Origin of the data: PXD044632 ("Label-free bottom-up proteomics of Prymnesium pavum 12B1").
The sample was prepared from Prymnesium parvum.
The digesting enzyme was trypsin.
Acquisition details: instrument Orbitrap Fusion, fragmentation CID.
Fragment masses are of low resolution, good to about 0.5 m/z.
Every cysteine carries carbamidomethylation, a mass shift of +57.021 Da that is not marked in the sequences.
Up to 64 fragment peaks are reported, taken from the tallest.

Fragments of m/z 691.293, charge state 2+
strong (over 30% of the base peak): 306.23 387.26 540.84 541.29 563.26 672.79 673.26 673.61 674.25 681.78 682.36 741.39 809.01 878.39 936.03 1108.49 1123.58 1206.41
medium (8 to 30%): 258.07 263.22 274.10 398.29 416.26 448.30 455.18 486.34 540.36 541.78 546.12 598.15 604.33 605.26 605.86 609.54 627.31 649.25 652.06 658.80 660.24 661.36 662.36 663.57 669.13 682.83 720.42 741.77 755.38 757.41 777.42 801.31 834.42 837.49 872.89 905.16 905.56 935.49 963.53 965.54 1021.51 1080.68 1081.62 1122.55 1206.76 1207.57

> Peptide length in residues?
Peptide length = 12 residues.

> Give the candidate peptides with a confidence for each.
{"SSVSDEDVDSWR": "99%"}

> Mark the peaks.
prec-H2O++ (682.36); y9 (1108.49); y4 (563.26); y5 (662.36); y8 (1021.51); b7 (720.42); b3 (274.10); y6 (777.42); b8-H2O (801.31); y10++ (604.33); y10 or b11 (1207.57); y3 (448.30)

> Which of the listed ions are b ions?
b3 and b7.

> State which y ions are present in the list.
y3, y4, y5, y6, y8, y9 and y10.

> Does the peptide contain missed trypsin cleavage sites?
The peptide contains none.